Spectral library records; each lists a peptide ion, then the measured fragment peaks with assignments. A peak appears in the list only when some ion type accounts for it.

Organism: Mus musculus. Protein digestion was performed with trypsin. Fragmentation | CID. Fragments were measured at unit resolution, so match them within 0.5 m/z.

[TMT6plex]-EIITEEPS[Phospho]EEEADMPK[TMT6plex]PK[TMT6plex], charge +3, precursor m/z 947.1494
  464.5 22 y4^2+
  472.2 12 b2
  473.3 20 y2
  474.2 6 y2 13C
  530.1 100 y5^2+
  585.2 10 b3
  622.9 9 y7^2+
  687.4 11 y8^2+
  752.2 8 y9^2+ or y15^3+
  815.3 20 b5
  816.6 20 y10^2+
  851.0 4 y11-H3PO4^2+
  900.0 51 y11^2+
  927.4 23 y4
  928.4 10 y4 13C
  944.3 12 b6
  1079.2 12 y15-H3PO4^2+
  1135.4 19 y16-H3PO4^2+ or b16-H3PO4^2+
  1184.6 10 y16^2+
  1192.5 8 y17-H3PO4^2+
  1683.6 10 b13-H3PO4
Estimated probability: 99%

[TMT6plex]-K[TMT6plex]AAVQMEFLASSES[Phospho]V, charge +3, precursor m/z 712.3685
  544.6 6 b6^2+
  588.0 15 y5
  608.8 13 b7^2+
  658.3 7 b2
  659.1 13 y6
  739.3 65 b9^2+
  774.9 100 b10^2+
  818.3 57 b11^2+
  926.2 15 b13^2+
  960.8 17 b14-H3PO4^2+
Estimated probability: 85%

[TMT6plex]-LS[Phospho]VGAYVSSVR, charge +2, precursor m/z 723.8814
  315.2 11 a1
  343.2 29 b1
  412.2 45 b2-H3PO4
  448.2 17 y4
  511.3 42 b3-H3PO4
  568.2 12 b4-H3PO4
  648.1 17 b4-H2O
  710.2 31 y6
  711.3 11 y6 13C
  714.8 100 prec-H2O^2+
  802.3 35 b6-H3PO4
  838.2 58 y8
  901.3 19 b7-H3PO4
  937.3 41 y9
  1006.3 77 y10-H3PO4
  1075.4 14 b9-H3PO4
Estimated probability: 99%

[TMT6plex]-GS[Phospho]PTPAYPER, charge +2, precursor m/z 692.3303
  259.1 2 a1
  356.1 58 b2-H3PO4
  357.0 3 b2-H3PO4 13C
  384.1 7 y3-NH3
  401.2 10 y3
  454.1 18 b2
  554.1 6 b4-H3PO4
  564.1 7 y4
  634.2 36 b4-H2O
  652.2 45 b4
  683.2 36 prec-H2O^2+
  722.3 5 b6-H3PO4
  732.2 26 y6
  820.2 4 b6
  885.2 14 b7-H3PO4
  886.3 2 b7-H3PO4 13C
  912.2 4 y8-H2O
  930.3 100 y8
  983.2 9 b7
  1079.4 2 y9-H2O
  1111.4 7 b9-H3PO4
  1209.3 3 b9
Estimated probability: 99%